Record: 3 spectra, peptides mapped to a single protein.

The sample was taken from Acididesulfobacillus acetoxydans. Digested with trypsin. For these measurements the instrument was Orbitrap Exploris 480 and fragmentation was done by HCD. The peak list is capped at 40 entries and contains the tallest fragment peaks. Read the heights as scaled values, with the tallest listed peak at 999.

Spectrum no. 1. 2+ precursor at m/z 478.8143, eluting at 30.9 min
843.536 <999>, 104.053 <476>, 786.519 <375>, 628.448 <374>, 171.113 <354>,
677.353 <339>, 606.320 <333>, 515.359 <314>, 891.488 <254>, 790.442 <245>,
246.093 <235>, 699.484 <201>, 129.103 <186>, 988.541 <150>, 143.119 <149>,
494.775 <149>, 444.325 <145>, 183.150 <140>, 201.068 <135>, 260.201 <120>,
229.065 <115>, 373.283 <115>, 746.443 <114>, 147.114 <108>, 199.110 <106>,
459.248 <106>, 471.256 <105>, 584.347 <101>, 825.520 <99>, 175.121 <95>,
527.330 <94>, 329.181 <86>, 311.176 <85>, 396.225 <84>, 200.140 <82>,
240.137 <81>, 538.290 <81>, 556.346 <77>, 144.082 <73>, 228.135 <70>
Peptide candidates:
1. IGSALAALLK, secure, 99%
Fragment ions: 129.103 (y1-H2O), 143.119 (a2), 147.114 (y1), 171.113 (b2), 240.137 (b3-H2O), 260.201 (y2), 311.176 (b4-H2O), 329.181 (b4), 373.283 (y3), 444.325 (y4), 515.359 (y5), 584.347 (b7), 628.448 (y6), 699.484 (y7), 786.519 (y8), 825.520 (y9-H2O), 843.536 (y9)
Another precursor seems to contribute: MNLSPTLAFHFR, charge 3, m/z 478.59; its peaks: 175.121 (y1), 246.093 (b2), 459.248 (y3), 606.320 (y4), 790.442 (y6), 891.488 (y7), 988.541 (y8)

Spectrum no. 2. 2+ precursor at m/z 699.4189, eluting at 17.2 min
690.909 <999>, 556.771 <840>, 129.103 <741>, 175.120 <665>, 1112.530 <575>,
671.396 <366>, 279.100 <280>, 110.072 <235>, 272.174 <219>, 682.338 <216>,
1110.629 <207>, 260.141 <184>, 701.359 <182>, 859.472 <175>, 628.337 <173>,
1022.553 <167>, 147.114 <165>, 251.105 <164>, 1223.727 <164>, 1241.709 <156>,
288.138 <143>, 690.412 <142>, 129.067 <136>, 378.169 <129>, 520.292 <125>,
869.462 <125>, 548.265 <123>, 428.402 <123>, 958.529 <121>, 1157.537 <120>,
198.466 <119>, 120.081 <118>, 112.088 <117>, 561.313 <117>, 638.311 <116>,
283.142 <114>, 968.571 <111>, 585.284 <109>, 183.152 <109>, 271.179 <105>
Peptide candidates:
1. RLGIVTSPSGAALR, secure, 99%
Fragment ions: 112.088 (imm R-NH3), 175.120 (y1), 271.179 (y2-NH3), 520.292 (b11++), 671.396 (y7), 690.412 (p-H2O++), 690.909 (p-NH3++), 859.472 (y9), 958.529 (y10), 968.571 (b10), 1022.553 (b11-NH3), 1110.629 (b12), 1223.727 (b13), 1241.709 (y13)

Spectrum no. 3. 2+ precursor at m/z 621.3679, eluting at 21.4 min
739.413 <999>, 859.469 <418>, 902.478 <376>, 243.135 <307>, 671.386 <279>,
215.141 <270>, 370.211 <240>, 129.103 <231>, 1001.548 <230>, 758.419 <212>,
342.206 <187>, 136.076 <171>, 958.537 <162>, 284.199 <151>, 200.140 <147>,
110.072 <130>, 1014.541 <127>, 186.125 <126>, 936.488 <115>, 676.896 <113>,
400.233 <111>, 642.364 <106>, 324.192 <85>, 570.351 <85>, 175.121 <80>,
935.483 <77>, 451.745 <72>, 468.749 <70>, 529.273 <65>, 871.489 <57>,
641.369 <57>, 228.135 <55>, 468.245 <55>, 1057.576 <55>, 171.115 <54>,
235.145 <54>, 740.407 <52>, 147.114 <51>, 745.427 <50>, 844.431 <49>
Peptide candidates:
1. LGIVTSPSGAALR, secure, 99%
Fragment ions: 171.115 (b2), 175.121 (y1), 284.199 (b3), 671.386 (y7), 740.407 (y8-H2O), 758.419 (y8), 859.469 (y9), 958.537 (y10)
Another precursor seems to contribute: EIVYPIEPQR, charge 2, m/z 622.34; its peaks: 243.135 (b2), 342.206 (b3), 400.233 (y3), 529.273 (y4), 642.364 (y5), 739.413 (y6), 902.478 (y7), 1001.548 (y8)

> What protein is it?
Exodeoxyribonuclease 7 large subunit (xseA, A0A8S0W3Z2).

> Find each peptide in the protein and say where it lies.
RLGIVTSPSGAALR (139-152), LGIVTSPSGAALR (140-152), IGSALAALLK (272-281).

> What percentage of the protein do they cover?
Covered: 24 of 406 residues = 6%.